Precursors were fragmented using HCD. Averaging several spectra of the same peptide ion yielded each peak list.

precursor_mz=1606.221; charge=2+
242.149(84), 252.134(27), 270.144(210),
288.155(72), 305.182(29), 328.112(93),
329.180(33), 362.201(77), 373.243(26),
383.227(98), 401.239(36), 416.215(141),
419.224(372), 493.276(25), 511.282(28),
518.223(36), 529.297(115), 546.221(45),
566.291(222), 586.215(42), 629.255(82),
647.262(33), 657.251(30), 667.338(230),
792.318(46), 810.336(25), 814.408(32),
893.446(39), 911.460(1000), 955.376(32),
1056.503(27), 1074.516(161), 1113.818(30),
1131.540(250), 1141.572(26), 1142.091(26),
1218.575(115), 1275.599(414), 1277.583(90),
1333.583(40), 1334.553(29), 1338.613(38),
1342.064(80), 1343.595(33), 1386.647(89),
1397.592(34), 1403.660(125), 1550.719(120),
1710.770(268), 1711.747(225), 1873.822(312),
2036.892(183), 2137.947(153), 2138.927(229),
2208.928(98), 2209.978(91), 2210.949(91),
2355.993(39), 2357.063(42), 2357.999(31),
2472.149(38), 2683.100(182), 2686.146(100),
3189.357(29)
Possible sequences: {"ISSLQPDDFATYYC[Carbamidomethyl]FQGSGYPFTFGGGTK": "99%"}
Mods: carbamidomethylation on C14
Calculated mass: 3210.4281 Da
Matched intensity: 86%
Bonds covered: 22 of 28
Order not shown by the fragments: I1-S3, P6-D8, G27-K29
Fragment assignments:
242.149(84) <int LQ>, 252.134(27) <unassigned>, 270.144(210) <b_3-H2O>,
288.155(72) <b_3>, 305.182(29) <y_3>, 328.112(93) <int PDD>,
329.180(33) <int SLQ>, 362.201(77) <y_4>, 373.243(26) <a_4>,
383.227(98) <b_4-H2O>, 401.239(36) <b_4>, 416.215(141) <int SSLQ>,
419.224(372) <y_5>, 493.276(25) <unassigned>, 511.282(28) <b_5-H2O>,
518.223(36) <unassigned>, 529.297(115) <b_5>, 546.221(45) <int PDDFA>,
566.291(222) <y_6>, 586.215(42) <unassigned>, 629.255(82) <unassigned>,
647.262(33) <int PDDFAT>, 657.251(30) <unassigned>, 667.338(230) <y_7>,
792.318(46) <unassigned>, 810.336(25) <unassigned>, 814.408(32) <y_8>,
893.446(39) <y_9-H2O>, 911.460(1000) <y_9>, 955.376(32) <unassigned>,
1056.503(27) <b_10-H2O>, 1074.516(161) <b_10>, 1113.818(30) <unassigned>,
1131.540(250) <y_11>, 1141.572(26) <unassigned>, 1142.091(26) <unassigned>,
1218.575(115) <y_12>, 1275.599(414) <y_13>, 1277.583(90) <unassigned>,
1333.583(40) <y_24-NH3 2+>, 1334.553(29) <unassigned>, 1338.613(38) <b_12>,
1342.064(80) <y_24 2+>, 1343.595(33) <unassigned>, 1386.647(89) <y_14-NH3>,
1397.592(34) <y_25-NH3 2+>, 1403.660(125) <y_14>, 1550.719(120) <y_15>,
1710.770(268) <y_16>, 1711.747(225) <y_16 isotope>, 1873.822(312) <y_17>,
2036.892(183) <y_18>, 2137.947(153) <b_19>, 2138.927(229) <b_19 isotope>,
2208.928(98) <y_20>, 2209.978(91) <unassigned>, 2210.949(91) <unassigned>,
2355.993(39) <y_21>, 2357.063(42) <unassigned>, 2357.999(31) <unassigned>,
2472.149(38) <unassigned>, 2683.100(182) <y_24>, 2686.146(100) <unassigned>,
3189.357(29) <unassigned>